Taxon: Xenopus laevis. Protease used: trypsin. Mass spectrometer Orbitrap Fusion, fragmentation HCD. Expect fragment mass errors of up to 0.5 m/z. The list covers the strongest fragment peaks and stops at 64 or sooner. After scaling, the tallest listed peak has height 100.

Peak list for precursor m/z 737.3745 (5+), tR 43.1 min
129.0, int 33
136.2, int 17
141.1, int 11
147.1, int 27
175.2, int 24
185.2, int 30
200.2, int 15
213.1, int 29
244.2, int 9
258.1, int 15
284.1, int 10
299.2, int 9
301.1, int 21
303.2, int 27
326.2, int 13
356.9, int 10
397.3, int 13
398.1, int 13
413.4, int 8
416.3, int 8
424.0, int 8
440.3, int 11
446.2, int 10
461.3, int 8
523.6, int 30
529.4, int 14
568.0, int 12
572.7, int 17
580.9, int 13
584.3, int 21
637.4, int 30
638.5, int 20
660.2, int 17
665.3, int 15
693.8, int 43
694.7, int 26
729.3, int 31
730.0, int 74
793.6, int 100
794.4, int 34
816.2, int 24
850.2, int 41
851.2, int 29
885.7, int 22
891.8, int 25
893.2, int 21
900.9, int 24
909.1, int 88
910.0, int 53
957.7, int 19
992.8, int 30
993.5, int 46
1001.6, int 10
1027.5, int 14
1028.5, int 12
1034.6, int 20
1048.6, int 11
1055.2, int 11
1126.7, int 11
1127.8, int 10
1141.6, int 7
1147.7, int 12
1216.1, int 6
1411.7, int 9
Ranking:
  LANVHQATSENHEQAADPAIQALESRQEDILKR	99%
Modifications: none; Error: -2.7 ppm; Share of listed intensity explained: 41%; Backbone bonds with an ion: 14 of 32; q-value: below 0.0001; Residues the ladder does not order: L1-A2, V4-A15, A16-D17, E24-D29
Explained peaks:
175.2,y1
185.2,b2
299.2,b3
303.2,y2
416.3,y3
529.4,y4
637.4,y10^2
693.8,y11^2
729.3,y12^2
793.6,y13^2
816.2,b15^2
850.2,y14^2
885.7,y15^2
909.1,b17^2
957.7,b18^2
992.8,b19^2
1027.5,y18^2
1034.6,b10-17
1126.7,y20^2 or y9-18